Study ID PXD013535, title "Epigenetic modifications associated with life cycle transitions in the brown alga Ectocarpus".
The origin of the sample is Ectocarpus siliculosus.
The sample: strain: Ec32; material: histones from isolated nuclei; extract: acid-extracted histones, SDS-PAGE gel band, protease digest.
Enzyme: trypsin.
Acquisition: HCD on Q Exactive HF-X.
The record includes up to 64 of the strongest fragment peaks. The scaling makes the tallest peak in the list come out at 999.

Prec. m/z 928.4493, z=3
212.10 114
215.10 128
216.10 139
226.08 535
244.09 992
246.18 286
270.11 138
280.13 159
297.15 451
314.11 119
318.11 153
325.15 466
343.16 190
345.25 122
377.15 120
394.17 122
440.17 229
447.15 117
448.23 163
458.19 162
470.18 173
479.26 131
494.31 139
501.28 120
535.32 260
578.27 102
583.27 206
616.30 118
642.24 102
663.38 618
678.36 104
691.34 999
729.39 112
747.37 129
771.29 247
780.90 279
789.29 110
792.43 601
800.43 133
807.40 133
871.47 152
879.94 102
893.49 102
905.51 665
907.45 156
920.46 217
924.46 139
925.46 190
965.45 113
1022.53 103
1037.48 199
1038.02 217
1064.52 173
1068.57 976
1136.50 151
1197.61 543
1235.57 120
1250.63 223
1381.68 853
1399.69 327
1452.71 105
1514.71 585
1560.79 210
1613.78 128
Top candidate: SLGM[Oxidation]SLDFHETKDGFELIADLPGM[Oxidation]K, about even
Precursor neutral mass: 2782.326 Da
Identified fragments:
y4-NH3++	216.10
y4	448.23
y7	747.37